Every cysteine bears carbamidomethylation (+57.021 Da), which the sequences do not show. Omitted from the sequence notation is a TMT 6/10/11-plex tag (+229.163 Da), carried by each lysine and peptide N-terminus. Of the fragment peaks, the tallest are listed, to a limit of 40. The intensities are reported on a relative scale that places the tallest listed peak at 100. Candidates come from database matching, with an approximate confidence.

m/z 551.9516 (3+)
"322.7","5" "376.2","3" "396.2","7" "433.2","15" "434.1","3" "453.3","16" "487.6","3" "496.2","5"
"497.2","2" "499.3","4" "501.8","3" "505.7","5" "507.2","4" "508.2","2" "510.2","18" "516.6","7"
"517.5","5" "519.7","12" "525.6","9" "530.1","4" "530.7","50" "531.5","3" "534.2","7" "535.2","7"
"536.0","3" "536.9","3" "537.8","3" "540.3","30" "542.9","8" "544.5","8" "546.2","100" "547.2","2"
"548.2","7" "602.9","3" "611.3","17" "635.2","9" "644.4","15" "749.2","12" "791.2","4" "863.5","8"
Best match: YNHFNNSDGK
P(correct): 99%
Not ruled out: none in contention
PTMs: only the fixed ones
Formula: C67[13C]8H110N18[15N]2O22
Monoisotopic mass: 1652.8313 Da
Cleavages seen: 8 of 9
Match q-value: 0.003
Protein: Major facilitator superfamily domain-containing protein 6 (Mfsd6, Q8CBH5)
Protein positions: 396-405
Organism: Mus musculus
Residues the ladder does not order: Y1-N2
Explained peaks:
"322.7","5"[unknown] "376.2","3"[y1] "396.2","7"[unknown] "433.2","15"[y2] "434.1","3"[y2 iso1] "453.3","16"[b5(2+)] "487.6","3"[unknown] "496.2","5"[unknown]
"497.2","2"[unknown] "499.3","4"[unknown] "501.8","3"[unknown] "505.7","5"[y7(2+)] "507.2","4"[b2] "508.2","2"[unknown] "510.2","18"[b6(2+)] "516.6","7"[unknown]
"517.5","5"[unknown] "519.7","12"[unknown] "525.6","9"[unknown] "530.1","4"[unknown] "530.7","50"[unknown] "531.5","3"[unknown] "534.2","7"[unknown] "535.2","7"[unknown]
"536.0","3"[unknown] "536.9","3"[unknown] "537.8","3"[unknown] "540.3","30"[unknown] "542.9","8"[unknown] "544.5","8"[unknown] "546.2","100"[precursor-H2O(3+)] "547.2","2"[unknown]
"548.2","7"[y3] "602.9","3"[unknown] "611.3","17"[b8(2+)] "635.2","9"[y4] "644.4","15"[b3] "749.2","12"[y5] "791.2","4"[b4] "863.5","8"[y6]

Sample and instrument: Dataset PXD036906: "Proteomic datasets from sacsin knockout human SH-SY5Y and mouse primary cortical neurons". The sample was obtained from Mus musculus. Cleaved with trypsin. Fragmentation | CID. Fragment tolerance: 0.5 m/z.